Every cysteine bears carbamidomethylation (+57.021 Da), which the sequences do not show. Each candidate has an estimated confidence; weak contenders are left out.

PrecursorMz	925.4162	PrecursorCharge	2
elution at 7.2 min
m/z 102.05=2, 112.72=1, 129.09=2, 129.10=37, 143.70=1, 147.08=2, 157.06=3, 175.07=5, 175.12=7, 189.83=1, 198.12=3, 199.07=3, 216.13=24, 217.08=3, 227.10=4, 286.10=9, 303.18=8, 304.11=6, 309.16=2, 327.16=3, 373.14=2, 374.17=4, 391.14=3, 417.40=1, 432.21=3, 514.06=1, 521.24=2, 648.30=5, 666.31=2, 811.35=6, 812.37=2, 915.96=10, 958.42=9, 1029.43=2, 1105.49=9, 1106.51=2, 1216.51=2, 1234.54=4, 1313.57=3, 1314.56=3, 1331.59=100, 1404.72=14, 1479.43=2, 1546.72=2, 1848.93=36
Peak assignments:
102.05 → imm. E
147.08 → a2
157.06 → b2-H2O
175.07 → b2
175.12 → y1
198.12 → internal SK-H2O
199.07 → internal SE-H2O
216.13 → internal SK
217.08 → internal SE
227.10 → internal PE
286.10 → b3-H2O
303.18 → y2
304.11 → b3
373.14 → b4-H2O
374.17 → internal PEF
391.14 → b4
432.21 → y3
521.24 → internal PEFF
648.30 → y5
811.35 → y6
958.42 → y7
1105.49 → y8
1234.54 → y9
1313.57 → y10-H2O
1314.56 → y10-NH3
1331.59 → y10
1546.72 → y12
Sequence: SSESKPEFFYSEEQR
Est. probability: 99%
Mods: none; Share of listed intensity explained: 66%; Bonds covered: 12 of 14; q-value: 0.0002; Precursor neutral mass: 1848.818 Da; Order not shown by the fragments: S11-E12

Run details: The sample: material: cells. The protease here was trypsin. The instrument was Orbitrap Fusion Lumos.